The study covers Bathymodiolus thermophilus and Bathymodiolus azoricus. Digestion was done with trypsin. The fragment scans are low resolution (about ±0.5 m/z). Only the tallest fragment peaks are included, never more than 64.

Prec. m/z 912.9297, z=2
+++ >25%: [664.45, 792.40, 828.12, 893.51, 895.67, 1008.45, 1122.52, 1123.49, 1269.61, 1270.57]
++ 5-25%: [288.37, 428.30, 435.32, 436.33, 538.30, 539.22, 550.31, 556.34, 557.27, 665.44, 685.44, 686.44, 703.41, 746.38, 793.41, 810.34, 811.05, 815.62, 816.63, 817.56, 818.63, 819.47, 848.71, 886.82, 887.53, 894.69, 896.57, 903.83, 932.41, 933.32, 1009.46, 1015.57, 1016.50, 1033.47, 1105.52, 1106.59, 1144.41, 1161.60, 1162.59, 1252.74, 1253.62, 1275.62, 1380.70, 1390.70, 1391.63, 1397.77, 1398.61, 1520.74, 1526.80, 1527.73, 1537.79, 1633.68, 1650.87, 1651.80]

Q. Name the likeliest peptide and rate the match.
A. GLQEQFNDTQNDFIR
Est. probability: 0.99

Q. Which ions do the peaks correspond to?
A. [(1122.52, "y9"), (1269.61, "y10"), (893.51, "y7"), (1008.45, "y8"), (664.45, "y5"), (1270.57, "y10 iso1"), (1123.49, "y9 iso1"), (828.12, "y13^2+"), (792.40, "y6"), (703.41, "b6"), (1397.77, "y11"), (550.31, "y4"), (1650.87, "b14"), (1009.46, "y8 iso1"), (556.34, "b5"), (1526.80, "y12"), (435.32, "y3"), (932.41, "b8"), (894.69, "y7 iso1"), (817.56, "b7"), (1105.52, "y9-NH3"), (1398.61, "y11 iso1"), (1161.60, "b10"), (1633.68, "b14-NH3"), (1380.70, "y11-NH3"), (793.41, "y6 iso1"), (1651.80, "b14 iso1"), (665.44, "y5 iso1"), (1527.73, "y12 iso1"), (1390.70, "b12"), (686.44, "b6-NH3"), (818.63, "b7 iso1"), (1015.57, "b9-H2O"), (1275.62, "b11"), (1106.59, "y9-NH3 iso1"), (903.83, "prec-H2O^2+"), (428.30, "b4"), (1033.47, "b9"), (539.22, "b5-NH3"), (1162.59, "b10 iso1"), (1144.41, "b10-NH3"), (1391.63, "b12 iso1"), (1537.79, "b13"), (685.44, "b6-H2O"), (436.33, "y3 iso1"), (1520.74, "b13-NH3"), (538.30, "b5-H2O"), (288.37, "y2"), (933.32, "b8 iso1"), (557.27, "b5 iso1")]

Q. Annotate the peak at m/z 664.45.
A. The signal at m/z 664.45 corresponds to y5, namely the last 5 residues (NDFIR), charge 1+.

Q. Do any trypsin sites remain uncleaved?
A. No missed cleavages.

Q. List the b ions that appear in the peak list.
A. b4, b5, b6, b7, b8, b9, b10, b11, b12, b13 and b14.

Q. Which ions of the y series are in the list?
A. y2, y3, y4, y5, y6, y7, y8, y9, y10, y11, y12 and y13.